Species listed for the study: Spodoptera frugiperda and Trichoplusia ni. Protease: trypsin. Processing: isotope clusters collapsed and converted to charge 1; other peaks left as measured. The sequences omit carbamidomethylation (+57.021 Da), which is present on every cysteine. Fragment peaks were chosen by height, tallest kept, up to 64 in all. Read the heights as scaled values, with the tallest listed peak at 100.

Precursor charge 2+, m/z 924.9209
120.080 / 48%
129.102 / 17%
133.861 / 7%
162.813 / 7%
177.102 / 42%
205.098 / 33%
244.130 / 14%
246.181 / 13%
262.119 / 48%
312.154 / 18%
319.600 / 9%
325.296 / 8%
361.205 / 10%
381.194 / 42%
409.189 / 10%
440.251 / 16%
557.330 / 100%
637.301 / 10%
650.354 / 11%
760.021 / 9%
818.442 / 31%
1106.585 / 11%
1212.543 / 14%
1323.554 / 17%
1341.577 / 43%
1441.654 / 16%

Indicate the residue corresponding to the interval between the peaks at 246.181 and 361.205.
The distance between the peaks is 115.024, which fits the residue mass of aspartate (D), 115.027.

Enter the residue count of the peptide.
Peptide length = 16 residues.

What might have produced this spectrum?
GFGFVEFDDYDPVDKV
Confidence: 0.99
Runners-up: none

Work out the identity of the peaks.
246.181 -> y2; 361.205 -> y3; 557.330 -> y5; 1212.543 -> y10; 1341.577 -> y11; 205.098 -> b2; 262.119 -> b3; 409.189 -> b4; 637.301 -> b6; 1323.554 -> y11-H2O; 177.102 -> a2; 381.194 -> a4; 244.130 -> int(DK); 312.154 -> int(DPV); 440.251 -> int(PVDK); 120.080 -> Imm-F

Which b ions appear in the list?
b2, b3, b4 and b6.